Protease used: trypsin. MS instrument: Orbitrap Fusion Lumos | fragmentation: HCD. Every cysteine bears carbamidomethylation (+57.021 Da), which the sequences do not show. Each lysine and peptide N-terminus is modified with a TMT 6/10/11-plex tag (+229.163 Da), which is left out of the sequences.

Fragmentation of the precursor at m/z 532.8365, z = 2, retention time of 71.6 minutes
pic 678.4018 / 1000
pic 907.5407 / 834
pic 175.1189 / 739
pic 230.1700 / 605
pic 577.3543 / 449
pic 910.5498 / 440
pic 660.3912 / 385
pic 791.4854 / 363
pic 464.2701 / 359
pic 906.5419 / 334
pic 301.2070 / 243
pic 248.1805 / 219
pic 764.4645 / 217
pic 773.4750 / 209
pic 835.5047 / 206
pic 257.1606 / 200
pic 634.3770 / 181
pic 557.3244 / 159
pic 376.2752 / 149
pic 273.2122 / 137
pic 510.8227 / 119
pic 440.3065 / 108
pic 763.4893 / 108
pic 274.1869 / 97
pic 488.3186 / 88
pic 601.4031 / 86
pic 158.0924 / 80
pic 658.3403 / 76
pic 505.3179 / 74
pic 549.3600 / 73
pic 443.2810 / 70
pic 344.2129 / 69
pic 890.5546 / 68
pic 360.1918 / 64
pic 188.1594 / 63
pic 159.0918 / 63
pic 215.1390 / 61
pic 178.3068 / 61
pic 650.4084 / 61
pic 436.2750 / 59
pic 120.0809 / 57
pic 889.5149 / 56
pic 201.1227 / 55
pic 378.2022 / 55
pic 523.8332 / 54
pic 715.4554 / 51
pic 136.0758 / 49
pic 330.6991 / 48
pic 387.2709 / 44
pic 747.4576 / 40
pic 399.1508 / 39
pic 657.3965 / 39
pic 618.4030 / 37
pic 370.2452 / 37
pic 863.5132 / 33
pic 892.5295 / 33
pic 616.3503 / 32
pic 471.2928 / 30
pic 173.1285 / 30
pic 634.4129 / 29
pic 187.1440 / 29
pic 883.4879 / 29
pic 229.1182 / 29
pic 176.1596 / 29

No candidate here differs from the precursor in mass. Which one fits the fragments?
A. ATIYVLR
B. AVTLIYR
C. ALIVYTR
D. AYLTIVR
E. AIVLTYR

Select D (AYLTIVR). Matched ions (b and y): 6 for A, 4 for B, 4 for C, 12 for D and 4 for E.

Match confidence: almost certain, 99%
Matched peaks:
  678.4018 b4
  175.1189 y1
  230.1700 intact tag
  577.3543 b3
  660.3912 b4-H2O
  791.4854 b5
  464.2701 b2
  301.2070 b1
  764.4645 y6
  773.4750 b5-H2O
  257.1606 y2-NH3
  273.2122 a1
  763.4893 a5
  274.1869 y2
  488.3186 y4
  601.4031 y5
  158.0924 y1-NH3
  549.3600 a3
  890.5546 b6
  360.1918 internal-YLT-H2O
  215.1390 internal-LT
  650.4084 a4
  436.2750 a2
  378.2022 internal-YLT
  523.8332 p-H2O(2+)
  136.0758 imm Y
  387.2709 y3
  370.2452 y3-NH3
  471.2928 y4-NH3
  187.1440 internal-LT-CO